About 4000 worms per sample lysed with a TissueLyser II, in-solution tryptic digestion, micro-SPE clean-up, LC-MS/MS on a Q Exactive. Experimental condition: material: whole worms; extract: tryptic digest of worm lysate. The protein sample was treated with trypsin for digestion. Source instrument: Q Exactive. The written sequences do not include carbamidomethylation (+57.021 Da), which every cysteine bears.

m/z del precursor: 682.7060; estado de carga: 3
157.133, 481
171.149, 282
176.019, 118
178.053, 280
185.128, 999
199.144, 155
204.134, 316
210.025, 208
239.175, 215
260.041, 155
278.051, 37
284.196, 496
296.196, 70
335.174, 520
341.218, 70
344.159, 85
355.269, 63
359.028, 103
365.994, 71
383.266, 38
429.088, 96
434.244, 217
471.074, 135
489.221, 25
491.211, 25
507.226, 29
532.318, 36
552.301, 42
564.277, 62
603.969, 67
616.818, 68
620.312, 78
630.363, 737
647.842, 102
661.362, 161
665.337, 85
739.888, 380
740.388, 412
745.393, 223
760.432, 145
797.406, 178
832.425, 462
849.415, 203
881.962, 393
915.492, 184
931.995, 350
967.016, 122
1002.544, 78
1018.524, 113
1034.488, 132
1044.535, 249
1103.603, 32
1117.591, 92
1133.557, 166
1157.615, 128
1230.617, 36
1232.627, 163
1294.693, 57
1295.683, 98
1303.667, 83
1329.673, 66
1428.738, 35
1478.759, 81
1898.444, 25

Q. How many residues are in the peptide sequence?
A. A total of 20 residues.

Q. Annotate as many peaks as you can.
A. 204.134 y2 +GK, 335.174 y3 +M, 434.244 y4 +V, 630.363 y6 +PV, 745.393 y7 +D, 915.492 y9 +AV, 1044.535 y10 +E, 1157.615 y11 +L, 1294.693 y12 +H, 647.842 y12++, 1478.759 y14 +PS, 739.888 y14++, 832.425 y16++ +AN, 881.962 y17++ +V, 967.016 y19++ +AV, 185.128 b2 +IA, 284.196 b3 +V, 383.266 b4 +V, 157.133 a2, 355.269 a4, 171.149 VV-CO internal, 199.144 VV internal, 296.196 PVV internal, 341.218 AVVA internal, 564.277 PSHLE internal, 740.388 y14++ isotope

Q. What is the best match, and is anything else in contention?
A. IAVVANPSHLEAVDPVVMGK
Certainty: near certain

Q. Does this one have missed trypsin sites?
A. No missed sites.

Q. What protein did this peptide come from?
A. 2-oxoglutarate dehydrogenase, mitochondrial (ogdh-1, O61199), residues 372 to 391.

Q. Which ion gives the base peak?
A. The ion b2 accounts for m/z 185.128: the first 2 residues (IA), charge 1+.